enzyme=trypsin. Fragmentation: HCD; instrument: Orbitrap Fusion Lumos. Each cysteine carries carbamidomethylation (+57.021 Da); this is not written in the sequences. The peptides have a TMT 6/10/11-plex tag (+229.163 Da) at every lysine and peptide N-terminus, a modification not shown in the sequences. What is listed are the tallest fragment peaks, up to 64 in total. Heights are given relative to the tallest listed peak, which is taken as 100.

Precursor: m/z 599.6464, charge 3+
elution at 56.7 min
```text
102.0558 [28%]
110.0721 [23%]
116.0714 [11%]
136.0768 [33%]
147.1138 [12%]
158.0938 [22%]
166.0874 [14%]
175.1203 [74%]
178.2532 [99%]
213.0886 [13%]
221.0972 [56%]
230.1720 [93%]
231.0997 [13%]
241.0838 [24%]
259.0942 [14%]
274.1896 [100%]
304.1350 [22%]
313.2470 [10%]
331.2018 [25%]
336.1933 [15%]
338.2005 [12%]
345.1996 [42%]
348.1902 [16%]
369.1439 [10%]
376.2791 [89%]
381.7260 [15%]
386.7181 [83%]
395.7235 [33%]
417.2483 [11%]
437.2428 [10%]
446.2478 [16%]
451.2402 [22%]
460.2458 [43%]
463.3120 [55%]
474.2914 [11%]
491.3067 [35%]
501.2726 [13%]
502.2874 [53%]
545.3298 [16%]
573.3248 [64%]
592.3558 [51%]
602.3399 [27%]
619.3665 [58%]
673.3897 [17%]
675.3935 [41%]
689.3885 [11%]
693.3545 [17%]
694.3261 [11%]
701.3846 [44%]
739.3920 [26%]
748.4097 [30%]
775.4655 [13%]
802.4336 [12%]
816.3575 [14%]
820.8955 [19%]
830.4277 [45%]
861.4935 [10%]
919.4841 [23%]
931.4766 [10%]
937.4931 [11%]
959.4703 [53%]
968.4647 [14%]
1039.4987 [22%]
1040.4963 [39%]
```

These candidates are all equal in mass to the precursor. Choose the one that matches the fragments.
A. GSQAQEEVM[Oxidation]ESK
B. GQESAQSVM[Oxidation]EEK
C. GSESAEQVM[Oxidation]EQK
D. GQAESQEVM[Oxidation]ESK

A
How many b and y ions does each candidate match? 9 for A, 2 for B, 1 for C and 6 for D.

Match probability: 99%
Annotation: 376.2791 y1, 463.3120 y2, 592.3558 y3, 739.3920 y4, 502.2874 b3, 573.3248 b4, 701.3846 b5, 830.4277 b6, 959.4703 b7, 675.3935 y4-CH4SO, 474.2914 a3, 545.3298 a4, 673.3897 a5, 802.4336 a6, 931.4766 a7, 102.0558 immonium E, 230.1720 tag ion